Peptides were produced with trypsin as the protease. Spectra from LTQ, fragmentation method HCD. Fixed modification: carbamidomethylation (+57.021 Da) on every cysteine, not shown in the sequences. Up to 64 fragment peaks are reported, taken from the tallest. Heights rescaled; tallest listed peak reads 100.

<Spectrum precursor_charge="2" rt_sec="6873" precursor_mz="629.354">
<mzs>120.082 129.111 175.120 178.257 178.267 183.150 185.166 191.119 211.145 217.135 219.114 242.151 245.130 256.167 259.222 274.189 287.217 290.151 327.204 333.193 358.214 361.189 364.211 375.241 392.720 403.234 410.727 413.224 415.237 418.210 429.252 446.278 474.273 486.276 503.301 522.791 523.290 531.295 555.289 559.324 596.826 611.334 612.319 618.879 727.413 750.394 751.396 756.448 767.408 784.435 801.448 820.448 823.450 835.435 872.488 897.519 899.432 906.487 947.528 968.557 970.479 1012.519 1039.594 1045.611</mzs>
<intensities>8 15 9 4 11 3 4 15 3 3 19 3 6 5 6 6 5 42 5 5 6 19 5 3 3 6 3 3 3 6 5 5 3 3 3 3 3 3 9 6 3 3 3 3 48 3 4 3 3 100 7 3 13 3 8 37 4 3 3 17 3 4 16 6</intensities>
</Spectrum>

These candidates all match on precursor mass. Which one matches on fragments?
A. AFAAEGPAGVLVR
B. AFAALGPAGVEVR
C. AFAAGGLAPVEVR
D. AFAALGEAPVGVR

The answer is B, AFAALGPAGVEVR. b and y ions with a match: 8 for A, 16 for B, 10 for C and 14 for D.

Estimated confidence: near certain, 99%
Annotated peaks: y8 (784.435), y7 (727.413), b3 (290.151), y9 (897.519), b2 (219.114), b4 (361.189), y10 (968.557), y11 (1039.594), a2 (191.119), y1 (175.120), F immonium (120.082), y2 (274.189), y5 (559.324), y3 (403.234), a5 (446.278), y7^2 (364.211), a4 (333.193), int(AAL) (256.167), y8^2 (392.720), b5 (474.273), y8-NH3 (767.408), int(ALG) (242.151), a6 (503.301), b6 (531.295)